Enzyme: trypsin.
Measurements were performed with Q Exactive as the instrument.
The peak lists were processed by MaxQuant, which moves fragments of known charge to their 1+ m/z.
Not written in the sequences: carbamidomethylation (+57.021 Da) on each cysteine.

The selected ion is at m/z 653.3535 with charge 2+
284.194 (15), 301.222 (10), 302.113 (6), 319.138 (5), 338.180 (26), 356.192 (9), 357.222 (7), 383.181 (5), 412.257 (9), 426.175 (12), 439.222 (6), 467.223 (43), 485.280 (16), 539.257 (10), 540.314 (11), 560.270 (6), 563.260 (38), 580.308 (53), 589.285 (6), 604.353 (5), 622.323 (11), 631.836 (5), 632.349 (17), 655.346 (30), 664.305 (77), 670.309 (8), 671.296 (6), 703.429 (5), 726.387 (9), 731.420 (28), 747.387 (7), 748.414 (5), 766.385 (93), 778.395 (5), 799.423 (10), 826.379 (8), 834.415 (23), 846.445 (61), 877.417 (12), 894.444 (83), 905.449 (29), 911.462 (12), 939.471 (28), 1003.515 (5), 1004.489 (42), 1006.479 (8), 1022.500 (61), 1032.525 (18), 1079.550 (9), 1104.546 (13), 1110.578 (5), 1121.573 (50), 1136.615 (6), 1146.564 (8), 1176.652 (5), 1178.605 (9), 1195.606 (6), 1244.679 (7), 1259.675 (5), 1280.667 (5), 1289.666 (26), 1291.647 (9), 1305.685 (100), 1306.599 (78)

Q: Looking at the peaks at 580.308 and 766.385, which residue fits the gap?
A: The observed gap, 186.077, agrees with the residue mass of tryptophan (W), 186.079.

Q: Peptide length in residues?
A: It contains 10 residues.

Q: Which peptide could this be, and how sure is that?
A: AIVQQWLEYR
Confidence: near certain

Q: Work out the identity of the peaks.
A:
* 284.194 = b3
* 338.180 = y2
* 356.192 = int(VQQ)
* 412.257 = b4
* 439.222 = y6-NH3 2+
* 467.223 = y3
* 540.314 = b5
* 580.308 = y4
* 726.387 = b6
* 766.385 = y5
* 877.417 = y6-NH3
* 894.444 = y6
* 1004.489 = y7-H2O
* 1022.500 = y7
* 1104.546 = y8-NH3
* 1121.573 = y8
* 1305.685 = precursor